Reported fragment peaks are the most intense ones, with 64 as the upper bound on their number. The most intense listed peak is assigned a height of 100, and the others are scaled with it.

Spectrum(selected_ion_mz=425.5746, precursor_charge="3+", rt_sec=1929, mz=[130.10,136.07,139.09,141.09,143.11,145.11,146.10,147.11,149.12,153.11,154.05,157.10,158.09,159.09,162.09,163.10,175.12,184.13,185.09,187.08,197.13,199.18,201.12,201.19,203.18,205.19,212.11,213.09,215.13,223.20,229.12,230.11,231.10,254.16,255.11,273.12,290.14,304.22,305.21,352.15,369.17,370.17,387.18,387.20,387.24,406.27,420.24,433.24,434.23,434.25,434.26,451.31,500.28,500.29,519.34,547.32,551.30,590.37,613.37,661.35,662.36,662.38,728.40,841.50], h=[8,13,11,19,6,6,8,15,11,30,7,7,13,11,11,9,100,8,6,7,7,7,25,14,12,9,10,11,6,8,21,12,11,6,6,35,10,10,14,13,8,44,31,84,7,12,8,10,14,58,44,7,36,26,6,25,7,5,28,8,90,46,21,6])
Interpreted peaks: y1 175.12; y2 290.14; y3 387.20; y4 500.28; y5 613.37; y6 728.40; b1 434.25; b3 662.36; y1-NH3 158.09; y2-NH3 273.12; y3-NH3 370.17; a1 406.27; a2 519.34; internal-ID-CO 201.12; internal-ID 229.12; intact tag 305.21
Putative IDs: {"[+304.2054]-EIDILPDR": "99%"}
Mods: an iTRAQ 8-plex tag on the N-terminus | Calculated mass: 1273.7185 Da | Matched intensity: 50% | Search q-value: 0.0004 | Protein's organism: Felis catus | Neutral mass: 1273.702 Da | Residues the ladder does not order: none

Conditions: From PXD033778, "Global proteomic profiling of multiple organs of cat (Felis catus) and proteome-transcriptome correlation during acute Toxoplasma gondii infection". The biological material was derived from Felis catus. Sample conditions: time: 7 days post-infection. Digestion was done with trypsin. Spectra from TripleTOF 5600.